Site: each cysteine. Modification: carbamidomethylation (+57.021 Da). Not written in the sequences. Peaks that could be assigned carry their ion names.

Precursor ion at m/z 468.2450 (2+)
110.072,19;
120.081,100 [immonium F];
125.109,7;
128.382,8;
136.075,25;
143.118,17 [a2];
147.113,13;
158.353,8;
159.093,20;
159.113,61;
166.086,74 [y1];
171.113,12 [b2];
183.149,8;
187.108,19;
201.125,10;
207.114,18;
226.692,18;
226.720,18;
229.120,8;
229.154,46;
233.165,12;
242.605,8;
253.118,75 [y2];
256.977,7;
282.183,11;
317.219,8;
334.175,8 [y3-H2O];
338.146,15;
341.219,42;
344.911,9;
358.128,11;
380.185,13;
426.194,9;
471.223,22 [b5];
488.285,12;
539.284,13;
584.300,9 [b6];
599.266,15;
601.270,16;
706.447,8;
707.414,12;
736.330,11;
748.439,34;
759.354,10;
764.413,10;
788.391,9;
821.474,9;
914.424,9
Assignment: LGGNEIVSF (prob. 99%)
Modifications: none | Elemental formula: C42H66N10O14 | Monoisotopic mass: 934.4760 Da | Intensity explained: 34% | Measured neutral mass: 934.475 Da | Order not shown by the fragments: L1-G2, G3-E5

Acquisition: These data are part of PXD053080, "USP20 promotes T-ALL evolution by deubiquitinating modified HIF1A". Taxon: Homo sapiens. Sample conditions: material: cell lysate immunoprecipitate; genotype: USP20-Flag overexpression; treatment: anti-Flag (USP20-Flag) pull-down. Digestion protease: trypsin. The instrument used was Orbitrap Exploris 480. Peaks come from MaxQuant's processed lists, in which most multiply charged fragments are given as 1+.